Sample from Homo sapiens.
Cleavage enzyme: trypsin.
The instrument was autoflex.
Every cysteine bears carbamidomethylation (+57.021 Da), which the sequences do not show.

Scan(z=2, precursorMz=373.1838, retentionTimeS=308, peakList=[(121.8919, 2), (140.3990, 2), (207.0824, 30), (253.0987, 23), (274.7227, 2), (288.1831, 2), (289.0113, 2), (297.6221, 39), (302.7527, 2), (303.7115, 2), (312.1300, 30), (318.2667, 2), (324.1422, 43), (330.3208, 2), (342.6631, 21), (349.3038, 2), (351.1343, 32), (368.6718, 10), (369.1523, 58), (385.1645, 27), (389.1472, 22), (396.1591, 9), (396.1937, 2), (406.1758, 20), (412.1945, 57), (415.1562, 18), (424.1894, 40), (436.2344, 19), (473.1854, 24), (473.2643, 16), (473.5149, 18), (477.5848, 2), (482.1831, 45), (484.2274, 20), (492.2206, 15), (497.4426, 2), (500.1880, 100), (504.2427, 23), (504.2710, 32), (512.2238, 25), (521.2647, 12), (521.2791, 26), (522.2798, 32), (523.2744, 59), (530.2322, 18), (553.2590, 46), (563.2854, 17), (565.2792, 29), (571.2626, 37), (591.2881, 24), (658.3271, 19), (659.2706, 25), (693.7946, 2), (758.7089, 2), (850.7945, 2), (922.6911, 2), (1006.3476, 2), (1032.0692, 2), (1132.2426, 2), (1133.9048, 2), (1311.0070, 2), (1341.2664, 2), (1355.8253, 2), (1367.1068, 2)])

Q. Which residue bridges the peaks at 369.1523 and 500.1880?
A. Spacing 131.0357 -> methionine (M), residue mass 131.0405.

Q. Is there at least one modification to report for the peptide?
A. None to report.

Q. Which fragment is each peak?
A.
500.1880  b5
369.1523  b4
482.1831  b5-H2O
351.1343  b4-H2O
312.1300  b3
521.2791  y5
504.2427  y5-NH3
658.3271  y6

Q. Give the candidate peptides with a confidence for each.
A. SHSGMVK (high, 90%)

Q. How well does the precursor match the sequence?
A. The expected m/z is 373.1867, making the error -7.8 ppm.

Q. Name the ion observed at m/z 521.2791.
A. The signal at m/z 521.2791 corresponds to y5, namely the last 5 residues (SGMVK), charge 1+.